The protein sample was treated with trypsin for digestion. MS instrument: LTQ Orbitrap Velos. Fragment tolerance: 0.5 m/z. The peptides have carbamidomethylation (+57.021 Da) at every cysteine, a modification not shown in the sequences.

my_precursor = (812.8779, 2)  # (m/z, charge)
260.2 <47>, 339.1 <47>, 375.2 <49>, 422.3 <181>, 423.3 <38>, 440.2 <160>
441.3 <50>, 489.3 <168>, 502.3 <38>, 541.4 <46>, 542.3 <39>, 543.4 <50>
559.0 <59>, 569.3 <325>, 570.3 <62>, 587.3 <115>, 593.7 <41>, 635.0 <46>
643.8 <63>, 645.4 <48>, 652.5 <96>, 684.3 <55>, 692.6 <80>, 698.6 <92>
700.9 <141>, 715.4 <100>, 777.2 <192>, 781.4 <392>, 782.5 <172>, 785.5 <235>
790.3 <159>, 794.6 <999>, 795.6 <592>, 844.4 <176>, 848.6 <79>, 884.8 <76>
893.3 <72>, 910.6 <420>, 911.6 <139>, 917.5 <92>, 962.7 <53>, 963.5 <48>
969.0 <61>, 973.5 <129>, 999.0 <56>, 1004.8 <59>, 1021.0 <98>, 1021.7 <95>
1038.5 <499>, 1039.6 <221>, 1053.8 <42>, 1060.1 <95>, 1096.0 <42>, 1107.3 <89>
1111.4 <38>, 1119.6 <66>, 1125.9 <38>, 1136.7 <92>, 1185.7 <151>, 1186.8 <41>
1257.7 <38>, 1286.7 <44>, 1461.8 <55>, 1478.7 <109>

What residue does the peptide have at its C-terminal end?
K = lysine.

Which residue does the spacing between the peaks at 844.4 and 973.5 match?
They sit 129.1 apart, and that matches glutamate (E) (residue mass 129.0).

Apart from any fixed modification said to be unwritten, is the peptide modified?
Yes. Present: cyclisation to pyroglutamate on the N-terminus.

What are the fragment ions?
y2 +LK = 260.2 | y3 +D = 375.2 | y4 +N = 489.3 | y5 +Y = 652.5 | y6 +E = 781.4 | y7 +E = 910.6 | y8 +Q = 1038.5 | y9 +F = 1185.7 | y10 +T = 1286.7 | y10 2+ = 643.8 | y11 2+ +N = 700.9 | b3 +[-17.0265]-QLN = 339.1 | b4 +T = 440.2 | b5 +F = 587.3 | b6 +Q = 715.4 | b7 +E = 844.4 | b8 +E = 973.5 | b9 +Y = 1136.7 | b12 +NDL = 1478.7 | b4-H2O = 422.3 | b5-H2O = 569.3 | b9-NH3 = 1119.6 | b4 M+1 = 441.3 | y6 M+1 = 782.5 | y7 M+1 = 911.6 | y8 M+1 = 1039.6 | y9 M+1 = 1186.8

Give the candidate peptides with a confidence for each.
[-17.0265]-QLNTFQEEYNDLK
Match probability: 99%
Close rivals: -

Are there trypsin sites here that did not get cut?
No.

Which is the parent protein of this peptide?
MAR-binding filament-like protein 1-1 (D5086_0000319830, A0A4U5M9L3), residues 386 to 398; it is shared, with other genes numbering 1.

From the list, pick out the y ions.
y2, y3, y4, y5, y6, y7, y8, y9, y10 and y11.

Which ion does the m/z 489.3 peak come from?
It is y4 at m/z 489.3: the last 4 residues (NDLK), charge 1+.